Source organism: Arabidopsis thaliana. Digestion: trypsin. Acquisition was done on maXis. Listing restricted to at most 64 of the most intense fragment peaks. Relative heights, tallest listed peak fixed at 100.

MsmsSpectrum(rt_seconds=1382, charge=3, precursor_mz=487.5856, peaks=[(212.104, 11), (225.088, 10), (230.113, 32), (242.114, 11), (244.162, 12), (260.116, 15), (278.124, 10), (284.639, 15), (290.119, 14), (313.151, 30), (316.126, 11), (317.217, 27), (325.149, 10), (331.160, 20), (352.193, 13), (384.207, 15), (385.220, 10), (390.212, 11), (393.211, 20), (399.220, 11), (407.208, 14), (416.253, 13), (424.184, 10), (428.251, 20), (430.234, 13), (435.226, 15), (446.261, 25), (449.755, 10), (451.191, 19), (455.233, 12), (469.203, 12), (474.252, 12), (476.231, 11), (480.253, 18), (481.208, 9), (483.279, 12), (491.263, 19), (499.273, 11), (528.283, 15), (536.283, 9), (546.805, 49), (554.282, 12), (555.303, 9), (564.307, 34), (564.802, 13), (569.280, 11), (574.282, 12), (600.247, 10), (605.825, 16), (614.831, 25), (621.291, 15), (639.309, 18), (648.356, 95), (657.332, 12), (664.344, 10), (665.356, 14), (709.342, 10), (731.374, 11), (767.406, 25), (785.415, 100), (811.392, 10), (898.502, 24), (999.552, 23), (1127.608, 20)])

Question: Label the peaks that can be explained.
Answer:
  785.415 y7
  648.356 y6
  564.307 y11++
  230.113 internal TGA
  317.217 y3
  446.261 y4
  614.831 y12++
  767.406 y7-H2O
  898.502 y8
  999.552 y9
  331.160 internal TTGA
  428.251 y4-H2O
  1127.608 y11
  393.211 y7++
  605.825 y12-H2O++
  384.207 y7-H2O++
  665.356 y13++
  469.203 internal HTTE
  212.104 internal TGA-H2O
  449.755 y8++
  555.303 y11-H2O++

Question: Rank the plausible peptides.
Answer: {"MTTGATIHTTEGLK": 0.99}

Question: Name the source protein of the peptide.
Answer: Protein LUTEIN DEFICIENT 5, chloroplastic (CYP97A3, Q93VK5), residues 550 to 563 (other genes whose proteins hold it: 2).

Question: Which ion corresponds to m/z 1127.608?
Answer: Peak m/z 1127.608 -> y11: the last 11 residues (GATIHTTEGLK), charge 1+.